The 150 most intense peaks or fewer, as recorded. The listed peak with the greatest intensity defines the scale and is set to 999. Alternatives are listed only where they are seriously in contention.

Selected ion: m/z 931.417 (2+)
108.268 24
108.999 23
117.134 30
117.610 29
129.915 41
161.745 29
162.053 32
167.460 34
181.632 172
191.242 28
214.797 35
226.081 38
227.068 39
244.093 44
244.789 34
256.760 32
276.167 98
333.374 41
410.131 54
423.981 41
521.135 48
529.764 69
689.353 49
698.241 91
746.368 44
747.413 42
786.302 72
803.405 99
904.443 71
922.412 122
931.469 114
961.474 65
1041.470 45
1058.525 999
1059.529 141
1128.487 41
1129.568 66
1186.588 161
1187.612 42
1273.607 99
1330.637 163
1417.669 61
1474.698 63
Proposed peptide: QDGSGSGSGAPGTGGGNLETR - 99%
Modified residues: none
Chemical formula: C71H116N26O33
Monoisotopic mass: 1860.8198 Da
Share of listed intensity explained: 70%
Bond coverage: 14 of 20
Peak identities: b2-H2O at 226.081, b2-NH3 at 227.068, b2 at 244.093, y2 at 276.167, y11²⁺ at 529.764, y6 at 689.353, y7 at 746.368, b10-H2O at 786.302, y8 at 803.405, y9 at 904.443, p-H2O²⁺ at 922.412, y10 at 961.474, y11 at 1058.525, y11 13C at 1059.529, y12 at 1129.568, y13 at 1186.588, y14 at 1273.607, y15 at 1330.637, y16 at 1417.669, y17 at 1474.698

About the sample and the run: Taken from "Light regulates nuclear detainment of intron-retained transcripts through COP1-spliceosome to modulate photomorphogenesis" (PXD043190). The analysed material came from Arabidopsis thaliana. The sample: genotype: DCS3 overexpression (HA tag); treatment: immunoprecipitation bait DCS3 (HA tag). Digestion of the proteins employed trypsin. Spectra from Orbitrap Fusion, fragmentation method HCD.